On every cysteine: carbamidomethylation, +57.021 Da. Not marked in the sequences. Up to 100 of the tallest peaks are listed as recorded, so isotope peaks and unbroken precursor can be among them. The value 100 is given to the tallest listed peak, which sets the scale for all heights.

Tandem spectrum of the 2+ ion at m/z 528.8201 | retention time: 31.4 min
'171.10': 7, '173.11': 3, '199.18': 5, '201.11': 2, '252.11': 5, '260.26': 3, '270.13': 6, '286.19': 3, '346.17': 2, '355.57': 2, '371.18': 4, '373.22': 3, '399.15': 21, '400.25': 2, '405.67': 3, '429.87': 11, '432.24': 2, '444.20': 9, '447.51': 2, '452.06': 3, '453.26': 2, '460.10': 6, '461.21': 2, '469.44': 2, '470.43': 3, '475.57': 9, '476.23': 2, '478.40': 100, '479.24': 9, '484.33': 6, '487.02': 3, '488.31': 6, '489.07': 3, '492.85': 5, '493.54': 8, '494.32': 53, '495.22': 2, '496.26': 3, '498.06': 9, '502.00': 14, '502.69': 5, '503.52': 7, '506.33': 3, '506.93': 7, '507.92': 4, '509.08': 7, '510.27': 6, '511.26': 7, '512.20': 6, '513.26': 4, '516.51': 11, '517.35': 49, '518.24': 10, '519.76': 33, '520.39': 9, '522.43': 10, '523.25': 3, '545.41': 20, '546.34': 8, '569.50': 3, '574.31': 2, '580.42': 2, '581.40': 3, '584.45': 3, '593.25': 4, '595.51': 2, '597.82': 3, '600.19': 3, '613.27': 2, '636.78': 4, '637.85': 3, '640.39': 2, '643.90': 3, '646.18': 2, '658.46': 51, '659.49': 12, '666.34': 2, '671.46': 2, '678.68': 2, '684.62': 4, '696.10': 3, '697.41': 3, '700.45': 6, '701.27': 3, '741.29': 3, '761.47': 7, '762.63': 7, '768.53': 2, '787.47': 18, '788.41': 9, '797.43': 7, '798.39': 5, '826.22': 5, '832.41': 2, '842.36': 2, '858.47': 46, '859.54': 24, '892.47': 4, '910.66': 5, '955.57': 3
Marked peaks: 171.10 a2, 199.18 b2, 252.11 b3-H2O, 260.26 y2, 270.13 b3, 371.18 a4, 373.22 y3, 399.15 b4, 400.25 b4 M+1, 429.87 y8++, 444.20 y4, 478.40 y9++, 494.32 b5-H2O, 495.22 b5-H2O M+1, 519.76 p-H2O++, 545.41 y5, 546.34 y5 M+1, 613.27 b6, 640.39 y6-H2O, 658.46 y6, 659.49 y6 M+1, 666.34 b7-H2O, 787.47 y7, 788.41 y7 M+1, 797.43 b8, 858.47 y8, 859.54 y8 M+1, 892.47 b9-H2O, 955.57 y9
Top candidate: TPAEITALLK, probability 99%
PTMs: none
Calculated monoisotopic mass: 1055.6227 Da
Precursor mass error: +2.8 ppm
Intensity explained: 57%
Bond coverage: 8 of 9
Protein match: Methylthioribose-1-phosphate isomerase (mtnA, A0ABT5UPQ8)
Residues: 111-120
Species: Eubacterium limosum
Precursor neutral mass: 1055.626 Da
Order not shown by the fragments: L9-K10

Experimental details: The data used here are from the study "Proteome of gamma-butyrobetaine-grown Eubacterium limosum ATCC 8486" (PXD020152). Sample from Eubacterium limosum. Sample details: strain: ATCC 8486; genome: CP019962.1; material: cells; treatment: gamma-butyrobetaine as growth substrate; dose: 50 mM; medium: defined anaerobic low salt medium. Proteins were proteolysed with trypsin. Instrument for these spectra: Orbitrap Fusion. The fragment scans are low resolution (about ±0.5 m/z).